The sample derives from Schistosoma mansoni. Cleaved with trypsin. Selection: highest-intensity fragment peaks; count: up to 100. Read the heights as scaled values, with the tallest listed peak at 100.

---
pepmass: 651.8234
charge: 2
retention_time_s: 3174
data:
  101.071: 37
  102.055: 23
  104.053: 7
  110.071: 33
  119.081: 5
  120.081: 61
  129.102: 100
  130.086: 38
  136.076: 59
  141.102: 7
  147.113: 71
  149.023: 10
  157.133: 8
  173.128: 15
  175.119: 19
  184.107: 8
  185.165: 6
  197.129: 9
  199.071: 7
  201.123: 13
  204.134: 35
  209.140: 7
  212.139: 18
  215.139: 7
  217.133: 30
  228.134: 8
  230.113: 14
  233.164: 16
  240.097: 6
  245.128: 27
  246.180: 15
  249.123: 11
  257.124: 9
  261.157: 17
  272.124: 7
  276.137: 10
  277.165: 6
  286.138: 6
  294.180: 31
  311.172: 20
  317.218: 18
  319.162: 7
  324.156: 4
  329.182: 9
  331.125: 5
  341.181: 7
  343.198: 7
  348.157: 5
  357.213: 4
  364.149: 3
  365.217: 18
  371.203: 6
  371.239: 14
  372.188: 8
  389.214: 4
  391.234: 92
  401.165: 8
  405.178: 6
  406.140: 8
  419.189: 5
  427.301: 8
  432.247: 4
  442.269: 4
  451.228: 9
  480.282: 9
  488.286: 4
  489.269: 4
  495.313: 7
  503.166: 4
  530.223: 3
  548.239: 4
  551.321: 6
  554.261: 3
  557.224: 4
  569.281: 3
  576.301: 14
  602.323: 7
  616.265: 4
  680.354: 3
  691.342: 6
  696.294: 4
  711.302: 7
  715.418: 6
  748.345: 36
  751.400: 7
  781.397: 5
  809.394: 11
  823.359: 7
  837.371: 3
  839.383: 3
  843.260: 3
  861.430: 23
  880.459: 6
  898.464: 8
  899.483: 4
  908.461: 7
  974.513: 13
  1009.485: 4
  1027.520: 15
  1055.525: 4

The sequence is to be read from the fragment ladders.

Precursor m/z 651.8234 at 2+ works out to 1301.632 Da neutral mass.

The y series is read from the C-terminus and starts from water plus a proton (19.018):
y1 147.113: +128.095 = K
y2 204.134: +57.021 = G
y3 317.218: +113.084 = L/I
y4 480.282: +163.064 = Y
y5 551.321: +71.039 = A
y6 680.354: +129.033 = E
y7 751.400: +71.046 = A
y8 898.464: +147.064 = F
y9 1027.520: +129.056 = E
Last y ion to whole peptide (MH+): 275.12 = possibly F + Q, or K + M(+15.99) (order not shown)

b series, N-terminal residue first, counted from a proton (1.007):
b2 276.137: +275.130 = possibly F + Q, or K + M(+15.99) (order not shown)
b3 405.178: +129.041 = E
b(n) 823.359: +418.181 = a stretch of undetermined residues

Partial sequence: {275.130}EFAEAYLGK. Each L may be isoleucine.

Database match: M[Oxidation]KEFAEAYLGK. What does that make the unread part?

275.130 Da is M[Oxidation]K, whose residues add up to 275.130.
Peptide mass: 1301.633 Da (calculated).

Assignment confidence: 0.99
Fragment ions: 102.055 imm E, 104.053 imm M, 120.081 imm F, 129.102 y1-H2O, 130.086 y1-NH3, 136.076 imm Y, 147.113 y1, 204.134 y2, 212.139 b2-CH4SO, 272.124 int(AEA), 276.137 b2, 317.218 y3, 341.181 b3-CH4SO, 348.157 int(EFA), 364.149 int(EAY), 405.178 b3, 419.189 int(FAEA), 480.282 y4, 551.321 y5, 680.354 y6, 751.400 y7, 823.359 b7, 880.459 y8-H2O, 898.464 y8, 1009.485 y9-H2O, 1027.520 y9
Likely interfering peptide: VTQLLGDSNEVK, charge 2, m/z 651.85; its peaks: 201.123 b2, 246.180 y2, 329.182 b3, 442.269 b4, 489.269 y4, 576.301 y5, 748.345 y7, 861.430 y8, 974.513 y9